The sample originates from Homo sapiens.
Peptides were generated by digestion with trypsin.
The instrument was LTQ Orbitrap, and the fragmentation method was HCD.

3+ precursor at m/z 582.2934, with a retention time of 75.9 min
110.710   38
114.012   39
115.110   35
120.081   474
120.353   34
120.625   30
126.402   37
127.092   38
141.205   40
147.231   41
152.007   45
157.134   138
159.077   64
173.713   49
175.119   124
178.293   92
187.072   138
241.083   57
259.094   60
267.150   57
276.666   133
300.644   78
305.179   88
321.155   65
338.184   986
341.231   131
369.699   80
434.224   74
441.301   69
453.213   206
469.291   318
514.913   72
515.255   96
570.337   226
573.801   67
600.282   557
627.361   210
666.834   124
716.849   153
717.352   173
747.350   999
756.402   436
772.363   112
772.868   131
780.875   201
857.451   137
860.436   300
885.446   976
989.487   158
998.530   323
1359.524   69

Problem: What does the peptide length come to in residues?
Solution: Its length is 14 residues.

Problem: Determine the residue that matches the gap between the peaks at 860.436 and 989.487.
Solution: The step is 129.051; glutamate (E) has residue mass 129.043 and matches it.

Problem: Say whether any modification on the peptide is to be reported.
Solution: None to report.

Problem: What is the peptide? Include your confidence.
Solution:
#1 RAIQTGEELFFDYR (99%)

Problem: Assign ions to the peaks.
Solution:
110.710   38 ?
114.012   39 ?
115.110   35 ?
120.081   474 immonium F
120.353   34 ?
120.625   30 ?
126.402   37 ?
127.092   38 ?
141.205   40 ?
147.231   41 ?
152.007   45 ?
157.134   138 ?
159.077   64 internal TG
173.713   49 ?
175.119   124 y1
178.293   92 ?
187.072   138 internal GE
241.083   57 internal EE-H2O
259.094   60 internal EE
267.150   57 ?
276.666   133 b5-H2O 2+
300.644   78 y4 2+
305.179   88 b6-H2O 2+
321.155   65 y2-NH3
338.184   986 y2
341.231   131 b3
369.699   80 b7-H2O 2+
434.224   74 b8-H2O 2+
441.301   69 ?
453.213   206 y3
469.291   318 b4
514.913   72 ?
515.255   96 ?
570.337   226 b5
573.801   67 ?
600.282   557 y4
627.361   210 b6
666.834   124 ?
716.849   153 ?
717.352   173 ?
747.350   999 y5
756.402   436 b7
772.363   112 ?
772.868   131 ?
780.875   201 ?
857.451   137 a8
860.436   300 y6
885.446   976 b8
989.487   158 y7
998.530   323 b9
1359.524   69 ?

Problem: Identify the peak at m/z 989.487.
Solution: m/z 989.487 is assigned as y7, that is, the last 7 residues (ELFFDYR), charge 1+.

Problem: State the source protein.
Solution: Histone-lysine N-methyltransferase EZH2 (EZH2, Q15910), residues 714 to 727.

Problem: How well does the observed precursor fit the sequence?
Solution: The computed m/z is 582.2933; the error is therefore +0.2 ppm.

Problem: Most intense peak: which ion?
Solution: m/z 747.350 is assigned as y5, that is, the last 5 residues (FFDYR), charge 1+.